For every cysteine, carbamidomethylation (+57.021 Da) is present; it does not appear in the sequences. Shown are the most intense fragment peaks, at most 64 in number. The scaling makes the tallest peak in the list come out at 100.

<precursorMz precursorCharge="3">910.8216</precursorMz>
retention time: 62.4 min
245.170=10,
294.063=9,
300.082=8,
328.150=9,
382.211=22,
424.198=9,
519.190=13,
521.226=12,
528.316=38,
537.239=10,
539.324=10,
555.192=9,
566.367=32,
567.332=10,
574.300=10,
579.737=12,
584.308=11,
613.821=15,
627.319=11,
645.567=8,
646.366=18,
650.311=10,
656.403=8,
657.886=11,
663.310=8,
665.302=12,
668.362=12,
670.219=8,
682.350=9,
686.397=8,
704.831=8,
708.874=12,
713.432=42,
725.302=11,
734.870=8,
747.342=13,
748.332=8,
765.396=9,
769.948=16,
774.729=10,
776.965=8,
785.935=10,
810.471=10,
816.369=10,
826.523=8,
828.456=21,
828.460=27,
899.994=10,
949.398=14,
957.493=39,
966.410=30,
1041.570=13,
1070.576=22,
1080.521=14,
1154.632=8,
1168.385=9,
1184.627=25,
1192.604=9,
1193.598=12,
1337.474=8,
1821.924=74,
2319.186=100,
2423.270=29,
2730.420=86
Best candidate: GHLDNISNN(+0.98)LLIGAINIEN(+0.98)GKPNAVK, 65% or GHLDNISN(+0.98)NLLIGAINIEN(+0.98)GKPNAVK, 20%
Positional isomers that this scan does not fully resolve.
Taxon: Chlamydomonas reinhardtii | Precursor neutral mass: 2729.443 Da
Peak identities under the best match: [(528.316, "y5"), (537.239, "b5"), (584.308, "y11-NH3 2+"), (656.403, "y6"), (713.432, "y7"), (765.396, "b15-NH3 2+"), (828.456, "y8"), (949.398, "b9-NH3"), (957.493, "y9"), (966.410, "b9"), (1070.576, "y10"), (1154.632, "y22 2+"), (1184.627, "y11"), (1192.604, "b11"), (1193.598, "b11 13C"), (2423.270, "y23"), (2730.420, "parent")]

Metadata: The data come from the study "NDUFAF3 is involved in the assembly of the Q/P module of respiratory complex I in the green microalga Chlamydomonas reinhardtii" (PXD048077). Species sampled: Chlamydomonas reinhardtii. Sample conditions: material: purified mitochondria; extract: immunoprecipitation eluate. Peptides were produced with trypsin as the protease. Spectrometer: Q Exactive.